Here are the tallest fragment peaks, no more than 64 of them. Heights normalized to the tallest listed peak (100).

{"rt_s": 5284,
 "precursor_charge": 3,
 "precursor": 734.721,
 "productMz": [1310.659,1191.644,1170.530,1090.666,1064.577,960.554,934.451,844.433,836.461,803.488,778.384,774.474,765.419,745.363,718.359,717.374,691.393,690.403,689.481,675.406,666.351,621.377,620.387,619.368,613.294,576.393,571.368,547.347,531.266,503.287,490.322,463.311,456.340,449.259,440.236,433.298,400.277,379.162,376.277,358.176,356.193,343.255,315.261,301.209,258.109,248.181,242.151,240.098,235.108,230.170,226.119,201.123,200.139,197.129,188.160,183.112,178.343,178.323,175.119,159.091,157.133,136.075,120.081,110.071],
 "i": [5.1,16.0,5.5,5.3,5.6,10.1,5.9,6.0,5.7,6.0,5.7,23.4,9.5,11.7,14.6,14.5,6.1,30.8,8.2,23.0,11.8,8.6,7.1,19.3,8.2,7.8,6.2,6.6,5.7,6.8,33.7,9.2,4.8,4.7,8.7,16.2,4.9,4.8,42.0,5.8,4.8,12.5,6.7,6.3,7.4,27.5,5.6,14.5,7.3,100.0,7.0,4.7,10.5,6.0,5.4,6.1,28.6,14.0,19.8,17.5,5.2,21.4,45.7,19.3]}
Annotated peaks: 230.17 = whole tag, 376.28 = y1+, 490.32 = y3+, 690.40 = y5+, 619.37 = y4+, 433.30 = y2+, 240.10 = AEG-H2O internal, 200.14 = a2+, 613.29 = b5+, 258.11 = AEG internal, 803.49 = y6+, 356.19 = b3+
Candidates:
* NLQQEISDLTEQIAEGGK[TMT6plex] 0.90
Mods: a TMT 6/10/11-plex tag on K18
Chemical formula: C90[13C]4H157N24[15N]O35
Calculated monoisotopic mass: 2201.1378 Da
Explained intensity: 35%
Backbone bonds with an ion: 8 of 17
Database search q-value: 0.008
Stretches of unproven order: N1-Q3, Q4-E5, I6-Q12

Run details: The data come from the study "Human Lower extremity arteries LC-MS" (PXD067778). Sample origin: Homo sapiens. Conditions of this sample: material: lower extremity artery. Digested with trypsin. Precursors were fragmented using HCD; instrument: TripleTOF 5600.